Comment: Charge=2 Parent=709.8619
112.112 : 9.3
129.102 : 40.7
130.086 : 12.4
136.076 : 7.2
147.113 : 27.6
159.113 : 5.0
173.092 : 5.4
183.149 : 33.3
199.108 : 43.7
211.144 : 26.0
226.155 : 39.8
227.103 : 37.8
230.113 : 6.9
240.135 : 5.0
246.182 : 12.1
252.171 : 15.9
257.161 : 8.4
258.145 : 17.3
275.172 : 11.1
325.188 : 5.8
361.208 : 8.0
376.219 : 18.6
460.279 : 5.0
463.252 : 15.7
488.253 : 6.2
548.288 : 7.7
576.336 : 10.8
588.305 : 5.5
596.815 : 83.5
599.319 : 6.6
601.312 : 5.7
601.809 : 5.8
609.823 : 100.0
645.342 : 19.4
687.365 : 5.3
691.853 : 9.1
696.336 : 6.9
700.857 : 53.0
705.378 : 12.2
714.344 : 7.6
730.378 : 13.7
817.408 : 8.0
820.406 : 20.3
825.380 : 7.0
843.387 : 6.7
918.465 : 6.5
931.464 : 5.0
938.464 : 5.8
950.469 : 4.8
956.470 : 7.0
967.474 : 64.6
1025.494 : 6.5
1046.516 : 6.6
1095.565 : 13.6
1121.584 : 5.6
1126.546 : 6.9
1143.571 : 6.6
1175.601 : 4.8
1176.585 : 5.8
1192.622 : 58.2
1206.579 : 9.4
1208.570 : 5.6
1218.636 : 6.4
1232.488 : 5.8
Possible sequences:
* [Delta:H(2)C(2)]-EAPKFDELSTQK | 45%
Observed mass: 1417.709 Da
Fragment assignments: y1-H2O+ at 129.102, y1-NH3+ at 130.086, y1+ at 147.113, a2+ at 199.108, internal-PK at 226.155, b2+ at 227.103, internal-TQ at 230.113, y2-H2O+ at 257.161, y2-NH3+ at 258.145, y2+ at 275.172, y3+ at 376.219, y4+ at 463.252, internal-PKFD at 488.253, y9++ at 548.288, y5+ at 576.336, y10-NH3++ at 588.305, y10++ at 596.815, b5+ at 599.319, y6-H2O+ at 687.365, b6-H2O+ at 696.336, precursor-H2O++ at 700.857, y6+ at 705.378, b6+ at 714.344, internal-PKFDEL at 730.378, y7+ at 820.406, b7-H2O+ at 825.380, b7+ at 843.387, b8-H2O+ at 938.464, b8+ at 956.470, y8+ at 967.474, b9-H2O+ at 1025.494, y9+ at 1095.565, b10-H2O+ at 1126.546, y10-NH3+ at 1175.601, y10+ at 1192.622

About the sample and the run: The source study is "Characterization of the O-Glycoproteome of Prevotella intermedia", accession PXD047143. Species: Prevotella intermedia ATCC 25611 = DSM 20706. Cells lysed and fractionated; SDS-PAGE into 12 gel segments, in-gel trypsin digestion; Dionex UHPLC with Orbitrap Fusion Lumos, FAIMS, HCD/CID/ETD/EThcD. The sample: strain: ATCC 25611. The proteins underwent trypsin digestion. MS used: Orbitrap Fusion Lumos.